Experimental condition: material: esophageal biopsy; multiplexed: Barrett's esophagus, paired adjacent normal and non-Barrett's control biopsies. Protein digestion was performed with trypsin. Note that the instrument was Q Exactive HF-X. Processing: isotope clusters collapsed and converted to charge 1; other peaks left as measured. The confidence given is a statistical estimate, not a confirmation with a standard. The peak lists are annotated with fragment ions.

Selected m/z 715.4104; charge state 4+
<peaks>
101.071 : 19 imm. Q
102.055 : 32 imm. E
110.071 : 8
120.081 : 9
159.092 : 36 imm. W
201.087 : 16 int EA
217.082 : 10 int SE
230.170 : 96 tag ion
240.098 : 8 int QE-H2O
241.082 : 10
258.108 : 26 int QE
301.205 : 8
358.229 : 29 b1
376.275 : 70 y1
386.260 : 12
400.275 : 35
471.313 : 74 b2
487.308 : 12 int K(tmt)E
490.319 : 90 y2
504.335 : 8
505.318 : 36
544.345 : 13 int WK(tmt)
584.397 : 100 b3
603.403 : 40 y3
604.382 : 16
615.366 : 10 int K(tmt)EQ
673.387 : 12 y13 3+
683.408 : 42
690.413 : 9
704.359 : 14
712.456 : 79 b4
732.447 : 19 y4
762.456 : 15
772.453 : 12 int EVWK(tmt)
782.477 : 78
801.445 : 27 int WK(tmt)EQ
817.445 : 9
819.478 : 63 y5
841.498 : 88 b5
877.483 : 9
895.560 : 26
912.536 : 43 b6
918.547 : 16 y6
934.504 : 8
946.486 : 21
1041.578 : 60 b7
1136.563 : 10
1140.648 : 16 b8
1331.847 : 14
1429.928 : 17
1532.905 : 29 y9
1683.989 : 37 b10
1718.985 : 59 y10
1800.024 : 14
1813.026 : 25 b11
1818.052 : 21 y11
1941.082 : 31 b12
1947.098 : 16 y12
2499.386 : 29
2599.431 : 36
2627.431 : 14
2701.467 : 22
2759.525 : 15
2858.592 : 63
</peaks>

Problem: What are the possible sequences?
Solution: (tmt)-QLLQEAEVWK(tmt)EQVSELNK(tmt)
Reliability: near certain, 99%

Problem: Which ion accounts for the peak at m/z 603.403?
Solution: m/z 603.403, ion y3, the last 3 residues (LNK), charge 1+.

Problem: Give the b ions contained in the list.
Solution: b1, b2, b3, b4, b5, b6, b7, b8, b10, b11 and b12.